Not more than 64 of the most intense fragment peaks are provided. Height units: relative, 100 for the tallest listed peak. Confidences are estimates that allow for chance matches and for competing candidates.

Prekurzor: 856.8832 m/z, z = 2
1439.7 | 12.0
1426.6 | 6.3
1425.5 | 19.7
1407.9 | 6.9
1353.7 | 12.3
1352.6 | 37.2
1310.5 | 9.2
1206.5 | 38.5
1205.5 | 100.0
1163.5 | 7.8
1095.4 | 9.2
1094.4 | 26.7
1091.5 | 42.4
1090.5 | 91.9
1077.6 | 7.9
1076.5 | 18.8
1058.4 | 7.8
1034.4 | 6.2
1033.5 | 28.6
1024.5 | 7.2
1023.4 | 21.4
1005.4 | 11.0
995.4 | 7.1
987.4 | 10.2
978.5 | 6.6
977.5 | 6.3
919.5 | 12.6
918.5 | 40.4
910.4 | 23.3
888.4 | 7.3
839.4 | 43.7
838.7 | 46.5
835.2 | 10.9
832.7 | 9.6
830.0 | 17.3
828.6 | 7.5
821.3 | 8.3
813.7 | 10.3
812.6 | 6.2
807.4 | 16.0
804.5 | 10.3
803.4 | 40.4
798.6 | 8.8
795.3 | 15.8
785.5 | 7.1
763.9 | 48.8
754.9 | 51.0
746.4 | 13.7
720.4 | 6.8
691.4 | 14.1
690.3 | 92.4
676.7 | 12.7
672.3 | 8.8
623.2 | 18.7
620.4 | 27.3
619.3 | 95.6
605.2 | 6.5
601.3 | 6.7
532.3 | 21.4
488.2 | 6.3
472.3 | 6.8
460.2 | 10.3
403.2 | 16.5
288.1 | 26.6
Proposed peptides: {"VSSSFDGDDLASEDLR": "confident, 99%"}
Mods: none
Molecular formula: C70H109N19O31
Theoretical neutral mass: 1711.7537 Da
Mass error: -1.1 ppm
Share of listed intensity explained: 79%
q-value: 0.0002
Source protein: NAD(P)H-dependent oxidoreductase (JK351_16270, A0A8T5CRD3)
Organism: Haloferax volcanii
Interpreted peaks: 288.1 = y_2, 403.2 = y_3, 532.3 = y_4, 619.3 = y_5, 690.3 = y_6, 803.4 = y_7, 918.5 = y_8, 460.2 = y_8²⁺, 1033.5 = y_9, 1090.5 = y_10, 1205.5 = y_11, 1352.6 = y_12, 676.7 = y_12²⁺, 1439.7 = y_13, 720.4 = y_13²⁺, 763.9 = y_14²⁺, 807.4 = y_15²⁺, 623.2 = b_6, 795.3 = b_8, 910.4 = b_9, 1023.4 = b_10, 1094.4 = b_11, 1310.5 = b_13, 1425.5 = b_14, 601.3 = y_5-H2O, 672.3 = y_6-H2O, 785.5 = y_7-H2O, 605.2 = b_6-H2O, 1005.4 = b_10-H2O, 1076.5 = b_11-H2O, 1163.5 = b_12-H2O, 995.4 = a_10, 620.4 = y_5 13C, 691.4 = y_6 13C, 804.5 = y_7 13C, 919.5 = y_8 13C, 1024.5 = b_10 13C, 1034.4 = y_9 13C, 1077.6 = b_11-H2O 13C, 1091.5 = y_10 13C, 1095.4 = b_11 13C, 1206.5 = y_11 13C, 1353.7 = y_12 13C, 1426.6 = b_14 13C

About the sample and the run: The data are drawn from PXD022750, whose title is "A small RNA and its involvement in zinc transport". Taxon: Haloferax volcanii. Recorded for this sample: strain: H66; genotype: wild type; material: cells; extract: cytosolic fraction; medium: Hv-Ca medium with uracil; time: exponential phase (OD650 0.6-0.74). The digesting enzyme was trypsin. Instrument used: LTQ Orbitrap Velos. Fragmentation used: CID. Expect fragment mass errors of up to 0.5 m/z.